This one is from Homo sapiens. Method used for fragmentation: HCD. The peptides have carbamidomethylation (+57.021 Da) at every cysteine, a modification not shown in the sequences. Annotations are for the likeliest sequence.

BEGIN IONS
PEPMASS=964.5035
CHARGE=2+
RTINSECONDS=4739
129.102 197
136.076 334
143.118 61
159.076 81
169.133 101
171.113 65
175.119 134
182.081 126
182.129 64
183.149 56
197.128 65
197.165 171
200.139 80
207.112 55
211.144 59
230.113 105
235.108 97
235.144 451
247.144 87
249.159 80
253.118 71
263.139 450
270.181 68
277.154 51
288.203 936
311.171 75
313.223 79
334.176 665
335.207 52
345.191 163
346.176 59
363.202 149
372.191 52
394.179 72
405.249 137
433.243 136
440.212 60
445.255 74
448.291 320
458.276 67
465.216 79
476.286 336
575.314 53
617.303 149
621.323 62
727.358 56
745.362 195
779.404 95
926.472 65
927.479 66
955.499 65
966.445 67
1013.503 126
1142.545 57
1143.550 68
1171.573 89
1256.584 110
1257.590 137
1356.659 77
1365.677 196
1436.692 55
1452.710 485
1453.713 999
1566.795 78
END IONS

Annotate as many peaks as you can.
175.119 (y1) | 288.203 (y2) | 575.314 (y5) | 779.404 (y7) | 926.472 (y8) | 1013.503 (y9) | 1142.545 (y10) | 1256.584 (y11) | 1452.710 (y13) | 200.139 (b2) | 363.202 (b3) | 476.286 (b4) | 182.129 (b2-H2O) | 345.191 (b3-H2O) | 346.176 (b3-NH3) | 458.276 (b4-H2O) | 335.207 (a3) | 448.291 (a4) | 955.499 (p-H2O++) | 311.171 (int PVN) | 440.212 (int PVNE) | 136.076 (imm(Y)) | 927.479 (y8 isotope) | 1143.550 (y10 isotope) | 1257.590 (y11 isotope)

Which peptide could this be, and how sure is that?
KAYLPVNESFGFTADLR
Probability: 99%